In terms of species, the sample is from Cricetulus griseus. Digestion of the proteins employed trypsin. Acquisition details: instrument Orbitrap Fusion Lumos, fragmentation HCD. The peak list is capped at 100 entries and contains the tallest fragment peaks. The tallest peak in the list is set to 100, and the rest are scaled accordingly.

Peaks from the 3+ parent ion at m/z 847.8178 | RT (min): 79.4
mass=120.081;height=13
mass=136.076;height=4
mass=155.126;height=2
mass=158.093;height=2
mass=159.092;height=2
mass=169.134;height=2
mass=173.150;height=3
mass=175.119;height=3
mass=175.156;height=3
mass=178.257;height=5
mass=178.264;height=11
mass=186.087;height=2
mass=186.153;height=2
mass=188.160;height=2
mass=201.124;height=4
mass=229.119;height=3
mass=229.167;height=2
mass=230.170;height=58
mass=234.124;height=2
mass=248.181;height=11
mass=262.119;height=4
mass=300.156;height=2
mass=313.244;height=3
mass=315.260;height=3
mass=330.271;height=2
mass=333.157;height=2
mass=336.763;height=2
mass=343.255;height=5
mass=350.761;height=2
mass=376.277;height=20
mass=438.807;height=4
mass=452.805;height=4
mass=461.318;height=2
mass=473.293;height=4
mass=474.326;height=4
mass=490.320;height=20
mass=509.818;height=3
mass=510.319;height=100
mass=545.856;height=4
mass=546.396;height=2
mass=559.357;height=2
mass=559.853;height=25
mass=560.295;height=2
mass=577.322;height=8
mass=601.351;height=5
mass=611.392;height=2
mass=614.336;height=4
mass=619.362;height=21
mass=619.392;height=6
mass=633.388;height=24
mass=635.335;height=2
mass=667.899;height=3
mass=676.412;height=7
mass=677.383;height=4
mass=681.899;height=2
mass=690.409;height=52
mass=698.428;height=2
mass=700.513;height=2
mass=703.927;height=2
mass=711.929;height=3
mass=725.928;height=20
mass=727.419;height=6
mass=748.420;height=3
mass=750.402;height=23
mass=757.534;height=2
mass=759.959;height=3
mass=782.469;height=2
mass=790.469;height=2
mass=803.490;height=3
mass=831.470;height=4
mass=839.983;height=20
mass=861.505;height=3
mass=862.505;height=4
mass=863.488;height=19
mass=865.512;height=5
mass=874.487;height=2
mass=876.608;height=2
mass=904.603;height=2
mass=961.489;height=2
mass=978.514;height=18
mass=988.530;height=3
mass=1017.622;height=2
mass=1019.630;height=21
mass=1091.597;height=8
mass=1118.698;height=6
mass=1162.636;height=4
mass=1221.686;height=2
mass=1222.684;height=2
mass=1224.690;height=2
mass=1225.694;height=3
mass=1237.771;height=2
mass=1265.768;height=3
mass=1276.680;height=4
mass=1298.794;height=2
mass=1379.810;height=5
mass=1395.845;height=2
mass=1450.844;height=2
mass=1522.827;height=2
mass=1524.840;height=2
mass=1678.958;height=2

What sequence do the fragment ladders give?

Precursor: m/z 847.8178; charge: 3+; neutral mass: 2540.432 Da.

y ladder as read from the C-terminus, with water plus a proton (19.018) as the base:
y1 376.277: +357.259 = K(+229.16)
y2 490.320: +114.043 = N
y3 619.362: +129.042 = E
y4 750.402: +131.040 = M
y5 863.488: +113.086 = L/I
y6 978.514: +115.026 = D
y7 1091.597: +113.083 = L/I
y8 1162.636: +71.039 = A
y9 1276.680: +114.044 = N
y11 1522.827: +246.147 = possibly F + V
Subtracting the last y ion from MH+: 1018.61 = an unresolved gap

b series (read from the N-terminus; start 1.007, a proton):
b1 343.255: +342.248 = L/I with the terminal +229.16
b2 700.513: +357.258 = K(+229.16)
b3 757.534: +57.021 = G
b4 904.603: +147.069 = F
b5 1019.630: +115.027 = D
b6 1118.698: +99.068 = V
b7 1265.768: +147.070 = F
b8 1379.810: +114.042 = N
b9 1450.844: +71.034 = A
b11 1678.958: +228.114 = possibly D + L/I, or E + V

Matched peptide: [TMT6plex]-LK[TMT6plex]GFDVFNALDLMENK[TMT6plex]. Calculated mass: 2540.428 Da. Telling L from I takes more than these masses.

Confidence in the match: 99%
What each peak is: immonium F (120.081) | internal NA-CO (158.093) | internal NA (186.087) | internal LD-CO (201.124) | internal LD (229.119) | tag ion (230.170) | internal FN-CO (234.124) | internal FN (262.119) | internal ALD (300.156) | a1 (315.260) | internal FNA (333.157) | b1 (343.255) | b2++ (350.761) | y1 (376.277) | b4++ (452.805) | y2-NH3 (473.293) | y2 (490.320) | b5++ (510.319) | b6++ (559.853) | y3-H2O (601.351) | y3 (619.362) | b7++ (633.388) | internal K[TMT6plex]GFD (677.383) | b8-NH3++ (681.899) | b8++ (690.409) | b2 (700.513) | b9++ (725.928) | y4 (750.402) | b3 (757.534) | b10++ (782.469) | b11-NH3++ (831.470) | b11++ (839.983) | y5 (863.488) | a4 (876.608) | b4 (904.603) | y6-NH3 (961.489) | y6 (978.514) | b5 (1019.630) | y7 (1091.597) | b6 (1118.698) | y8 (1162.636) | a7 (1237.771) | b7 (1265.768) | y9 (1276.680) | b8 (1379.810) | b9 (1450.844) | y11 (1522.827) | b11 (1678.958)